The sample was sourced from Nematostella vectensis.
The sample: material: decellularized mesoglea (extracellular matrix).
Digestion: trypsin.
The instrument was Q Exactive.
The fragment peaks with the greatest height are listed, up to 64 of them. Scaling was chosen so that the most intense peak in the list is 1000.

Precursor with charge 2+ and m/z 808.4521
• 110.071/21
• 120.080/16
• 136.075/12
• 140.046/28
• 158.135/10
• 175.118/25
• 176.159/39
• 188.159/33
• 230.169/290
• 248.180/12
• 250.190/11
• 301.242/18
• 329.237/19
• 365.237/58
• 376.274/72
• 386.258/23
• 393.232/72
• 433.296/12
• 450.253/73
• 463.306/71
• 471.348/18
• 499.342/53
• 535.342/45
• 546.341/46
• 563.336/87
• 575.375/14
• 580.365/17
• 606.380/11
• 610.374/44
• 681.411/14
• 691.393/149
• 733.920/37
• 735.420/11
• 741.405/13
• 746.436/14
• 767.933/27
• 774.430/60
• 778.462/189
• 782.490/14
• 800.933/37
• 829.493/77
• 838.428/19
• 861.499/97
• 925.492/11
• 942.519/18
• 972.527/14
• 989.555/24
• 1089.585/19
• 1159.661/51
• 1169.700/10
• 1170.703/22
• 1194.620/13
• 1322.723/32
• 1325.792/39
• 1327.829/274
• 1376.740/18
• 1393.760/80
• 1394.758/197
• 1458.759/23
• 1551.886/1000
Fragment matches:
intact tag 230.169
y5 778.462
b4 691.393
y6-CH4SO 861.499
b3 563.336
b2 450.253
b1 393.232
y1 376.274
y2 463.306
b5-CH4SO 774.430
a1 365.237
y9-CH4SO 1159.661
a3 535.342
y3 610.374
y7-CH4SO 989.555
b5 838.428
b8-CH4SO 1089.585
b7-CH4SO 942.519
immonium F 120.080
y4 681.411
immonium Y 136.075
y6 925.492
Possible sequences:
1. [TMT6plex]-YGLQM[Oxidation]PAFSK[TMT6plex] 99%
PTMs: a TMT 6/10/11-plex tag on the N-terminus, oxidation on M5 and a TMT 6/10/11-plex tag on K10
Intensity explained: 39%
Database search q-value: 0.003
Source protein: Calponin-homology (CH) domain-containing protein (NEMVEDRAFT_v1g136666, A7SXE6)
Residues: 169-178
Organism: Nematostella vectensis
Residues whose order the peaks leave open: none